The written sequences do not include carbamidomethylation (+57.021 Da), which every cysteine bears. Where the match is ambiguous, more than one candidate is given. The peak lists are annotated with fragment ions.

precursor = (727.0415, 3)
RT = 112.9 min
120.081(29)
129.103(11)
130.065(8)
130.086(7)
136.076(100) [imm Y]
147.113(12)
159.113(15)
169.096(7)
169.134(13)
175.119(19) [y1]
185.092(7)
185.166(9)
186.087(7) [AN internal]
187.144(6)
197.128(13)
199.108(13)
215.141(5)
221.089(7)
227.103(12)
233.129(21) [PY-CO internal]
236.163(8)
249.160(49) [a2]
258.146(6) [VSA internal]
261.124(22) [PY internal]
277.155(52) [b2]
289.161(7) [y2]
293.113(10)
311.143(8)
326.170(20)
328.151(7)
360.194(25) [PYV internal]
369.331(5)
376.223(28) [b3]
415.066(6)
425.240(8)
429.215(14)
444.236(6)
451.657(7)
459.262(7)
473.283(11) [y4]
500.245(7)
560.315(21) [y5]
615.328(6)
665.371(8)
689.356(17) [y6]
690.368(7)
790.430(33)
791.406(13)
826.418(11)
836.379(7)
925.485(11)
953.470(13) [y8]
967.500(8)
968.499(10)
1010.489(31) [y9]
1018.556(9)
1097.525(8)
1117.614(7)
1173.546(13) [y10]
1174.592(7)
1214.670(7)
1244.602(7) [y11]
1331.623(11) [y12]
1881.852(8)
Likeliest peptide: YIVIPYVSAYGYTESLANR [0.99]
Modified residues: none | Formula: C102H151N23O30 | Theoretical neutral mass: 2178.0997 Da | Precursor mass error: +1.4 ppm | Backbone bonds with an ion: 12 of 18 | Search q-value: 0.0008 | Observed mass: 2178.103 Da | Order not shown by the fragments: Y1-I2, I4-V7, Y12-T13, L16-A17

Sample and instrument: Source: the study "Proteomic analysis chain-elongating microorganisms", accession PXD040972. Enzyme: trypsin. Instrument: Q Exactive (fragmentation by HCD).